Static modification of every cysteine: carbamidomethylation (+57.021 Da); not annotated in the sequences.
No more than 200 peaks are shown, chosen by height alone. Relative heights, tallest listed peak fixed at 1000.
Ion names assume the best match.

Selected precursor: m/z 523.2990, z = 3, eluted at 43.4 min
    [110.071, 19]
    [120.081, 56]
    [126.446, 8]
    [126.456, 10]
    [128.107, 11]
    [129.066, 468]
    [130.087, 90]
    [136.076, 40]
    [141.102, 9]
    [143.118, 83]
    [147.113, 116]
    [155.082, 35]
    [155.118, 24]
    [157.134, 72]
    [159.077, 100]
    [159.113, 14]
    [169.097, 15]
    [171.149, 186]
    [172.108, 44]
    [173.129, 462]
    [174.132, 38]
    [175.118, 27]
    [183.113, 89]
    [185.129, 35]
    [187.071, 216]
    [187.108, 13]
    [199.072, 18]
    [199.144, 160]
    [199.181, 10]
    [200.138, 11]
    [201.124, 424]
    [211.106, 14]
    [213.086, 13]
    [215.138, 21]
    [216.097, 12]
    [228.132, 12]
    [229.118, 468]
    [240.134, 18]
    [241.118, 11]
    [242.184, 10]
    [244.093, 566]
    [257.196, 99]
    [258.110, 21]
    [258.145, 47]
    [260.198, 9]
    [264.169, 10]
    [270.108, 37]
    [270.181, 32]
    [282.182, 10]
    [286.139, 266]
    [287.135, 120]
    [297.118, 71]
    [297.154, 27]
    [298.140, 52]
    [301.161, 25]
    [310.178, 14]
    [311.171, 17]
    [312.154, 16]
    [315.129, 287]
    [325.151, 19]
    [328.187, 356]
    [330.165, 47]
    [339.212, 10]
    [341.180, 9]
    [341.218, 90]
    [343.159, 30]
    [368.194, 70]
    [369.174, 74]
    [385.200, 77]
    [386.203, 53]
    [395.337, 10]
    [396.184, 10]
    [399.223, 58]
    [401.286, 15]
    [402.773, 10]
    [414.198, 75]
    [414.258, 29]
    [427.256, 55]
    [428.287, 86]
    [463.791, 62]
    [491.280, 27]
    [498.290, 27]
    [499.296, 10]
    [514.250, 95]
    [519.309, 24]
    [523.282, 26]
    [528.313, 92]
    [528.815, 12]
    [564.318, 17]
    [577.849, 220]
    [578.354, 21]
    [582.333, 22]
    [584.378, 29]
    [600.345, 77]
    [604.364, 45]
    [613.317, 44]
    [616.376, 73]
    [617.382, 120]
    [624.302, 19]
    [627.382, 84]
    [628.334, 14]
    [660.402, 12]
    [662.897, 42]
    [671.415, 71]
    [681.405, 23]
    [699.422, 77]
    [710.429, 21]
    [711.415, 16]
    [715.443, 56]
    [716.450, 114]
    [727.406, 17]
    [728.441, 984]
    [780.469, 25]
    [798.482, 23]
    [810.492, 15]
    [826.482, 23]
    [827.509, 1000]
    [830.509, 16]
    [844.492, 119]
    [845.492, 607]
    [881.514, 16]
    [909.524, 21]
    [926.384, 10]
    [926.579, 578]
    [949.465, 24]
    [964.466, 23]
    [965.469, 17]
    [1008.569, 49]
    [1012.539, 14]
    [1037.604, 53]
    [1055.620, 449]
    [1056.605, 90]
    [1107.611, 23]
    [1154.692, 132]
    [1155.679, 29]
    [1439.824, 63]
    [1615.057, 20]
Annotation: y1 = 147.113; y2 = 260.198; y4 = 428.287; y6 = 671.415; y7 = 728.441; y8 = 827.509; y8(2+) = 414.258; y9 = 926.579; y9(2+) = 463.791; y10 = 1055.620; y10(2+) = 528.313; y11 = 1154.692; y11(2+) = 577.849; y12(2+) = 627.382; y13(2+) = 662.897; y14 = 1439.824; b2 = 129.066; b3 = 244.093; b4 = 315.129; b5 = 414.198; y1-NH3 = 130.087; y2-H2O = 242.184; y7-H2O = 710.429; y7-NH3 = 711.415; y10-H2O = 1037.604; y10-H2O(2+) = 519.309; b4-H2O = 297.118; b5-H2O = 396.184; b7-H2O = 624.302; a3 = 216.097; a4 = 287.135; a5 = 386.203; internal PA-CO = 141.102; internal AL-CO = 157.134; internal AD-CO = 159.077; internal PA = 169.097; internal VV-CO = 171.149; internal AL = 185.129; internal AD = 187.071; internal VV = 199.144; internal VE-CO = 201.124; internal VE-H2O = 211.106; internal VE = 229.118; internal ADA = 258.110; internal AVV = 270.181; internal PAL = 282.182; internal DAV = 286.139; internal GSR = 301.161; internal VVE-H2O = 310.178; internal VVE = 328.187; internal AVVE = 399.223; internal VVEV = 427.256; y10(2+) M+1 = 528.815; y11(2+) M+1 = 578.354
Top hit: GADAVVEVVGSRPALK (0.99)
Modified residues: none; Chemical formula: C68H118N20O22; Calculated monoisotopic mass: 1566.8730 Da; Precursor error: +1.4 ppm; Explained intensity: 68%; Taxon: Sordaria macrospora; Order not fixed by the main ion series: G1-A2, S11-R12, P13-A14

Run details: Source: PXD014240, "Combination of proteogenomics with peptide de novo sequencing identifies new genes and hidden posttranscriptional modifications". Taxonomy: Sordaria macrospora. Conditions of this sample: strain: R19027 (wild type); genotype: wild type; genome: PRJNA391581; material: mycelium; time: 7 days; medium: BMM liquid medium; method: trypsin digestion, pH 8. Digestion enzyme: trypsin.